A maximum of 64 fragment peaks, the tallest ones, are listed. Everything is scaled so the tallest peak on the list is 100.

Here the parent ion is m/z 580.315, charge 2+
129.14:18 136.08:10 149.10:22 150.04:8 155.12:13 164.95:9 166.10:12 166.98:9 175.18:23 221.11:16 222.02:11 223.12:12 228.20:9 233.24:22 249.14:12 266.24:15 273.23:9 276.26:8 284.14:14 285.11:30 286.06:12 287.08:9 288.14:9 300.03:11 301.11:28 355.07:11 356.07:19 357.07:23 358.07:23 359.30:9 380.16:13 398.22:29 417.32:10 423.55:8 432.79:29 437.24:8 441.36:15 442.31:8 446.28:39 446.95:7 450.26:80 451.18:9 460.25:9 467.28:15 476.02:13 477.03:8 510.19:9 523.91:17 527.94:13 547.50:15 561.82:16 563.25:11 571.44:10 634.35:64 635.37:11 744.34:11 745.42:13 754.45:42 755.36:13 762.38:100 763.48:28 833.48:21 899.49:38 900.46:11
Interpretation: IFHQSSALTR, very strong, 99%
PTMs: none | Calculated monoisotopic mass: 1158.6146 Da | Explained intensity: 40% | Backbone bonds with an ion: 7 of 9 | Source protein: Zinc finger protein 655 (ZNF655, Q8N720) | Protein positions: 220-229 | Neutral mass: 1158.615 Da
Peaks accounted for:
175.18 → y1
233.24 → a2
276.26 → y2
380.16 → b3-H2O
398.22 → b3
450.26 → y8++
460.25 → y4
523.91 → y9++
571.44 → p-H2O++
634.35 → y6
635.37 → y6 M+1
745.42 → y7-NH3
762.38 → y7
763.48 → y7 M+1
899.49 → y8
900.46 → y8 M+1

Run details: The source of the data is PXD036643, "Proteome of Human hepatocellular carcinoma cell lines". Source organism: Homo sapiens. Sample details: run type: fraction series; strain: HCCLM3; material: cultured cells; health: hepatocellular carcinoma; medium: DMEM with 10% fetal bovine serum; extract: whole-cell lysate tryptic peptides, high-pH reversed-phase fractionated; fraction: 6. Protein cleavage by trypsin. Spectra were recorded on Q Exactive HF using HCD fragmentation. Fragments were measured at unit resolution, so match them within 0.5 m/z.